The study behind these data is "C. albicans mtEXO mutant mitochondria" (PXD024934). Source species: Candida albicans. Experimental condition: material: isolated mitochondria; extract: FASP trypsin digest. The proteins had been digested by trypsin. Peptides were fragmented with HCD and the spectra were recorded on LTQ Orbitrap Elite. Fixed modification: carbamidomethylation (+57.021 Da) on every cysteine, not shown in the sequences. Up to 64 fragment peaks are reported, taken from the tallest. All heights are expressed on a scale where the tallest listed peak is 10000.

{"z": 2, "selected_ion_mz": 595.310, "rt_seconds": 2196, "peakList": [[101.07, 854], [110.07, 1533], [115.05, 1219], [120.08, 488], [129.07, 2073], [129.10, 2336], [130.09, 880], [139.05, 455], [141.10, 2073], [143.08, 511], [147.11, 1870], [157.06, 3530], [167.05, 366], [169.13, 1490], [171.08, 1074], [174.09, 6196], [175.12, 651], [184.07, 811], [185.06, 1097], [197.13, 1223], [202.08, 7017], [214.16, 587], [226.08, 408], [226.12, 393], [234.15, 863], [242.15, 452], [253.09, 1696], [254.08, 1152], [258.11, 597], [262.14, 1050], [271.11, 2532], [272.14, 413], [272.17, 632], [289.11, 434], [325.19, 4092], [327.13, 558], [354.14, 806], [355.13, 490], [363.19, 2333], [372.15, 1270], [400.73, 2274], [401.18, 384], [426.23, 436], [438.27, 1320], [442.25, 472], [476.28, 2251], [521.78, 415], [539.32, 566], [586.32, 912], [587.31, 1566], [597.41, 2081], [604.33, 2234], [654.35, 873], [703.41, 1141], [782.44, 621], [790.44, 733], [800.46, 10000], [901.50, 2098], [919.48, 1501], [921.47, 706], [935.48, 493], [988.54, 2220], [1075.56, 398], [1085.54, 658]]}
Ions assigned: 800.46 y7 | 202.08 b2 | 174.09 a2 | 325.19 internal PVQ | 271.11 b3-H2O | 129.10 y1-H2O | 363.19 y3 | 400.73 y7^2+ | 476.28 y4 | 604.33 y5 | 988.54 y9 | 901.50 y8 | 147.11 y1 | 587.31 y5-NH3 | 169.13 internal PV-CO | 438.27 internal PVQL | 372.15 b4-H2O | 197.13 internal PV | 703.41 y6 | 185.06 b2-NH3 | 262.14 y2 | 586.32 y5-H2O | 130.09 y1-NH3 | 654.35 internal PVQLTD | 101.07 immonium Q | 184.07 b2-H2O | 214.16 internal QL-CO | 539.32 internal PVQLT | 442.25 y8-H2O^2+ | 242.15 internal QL | 426.23 internal TPVQ | 289.11 b3 | 1075.56 y10
Best candidate: NSSTPVQLTDK 0.99
PTMs: none
Elemental formula: C49H84N14O20
Explained intensity: 69%
Bonds covered: 10 of 10
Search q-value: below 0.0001
Taxon: Candida albicans
Order not shown by the fragments: none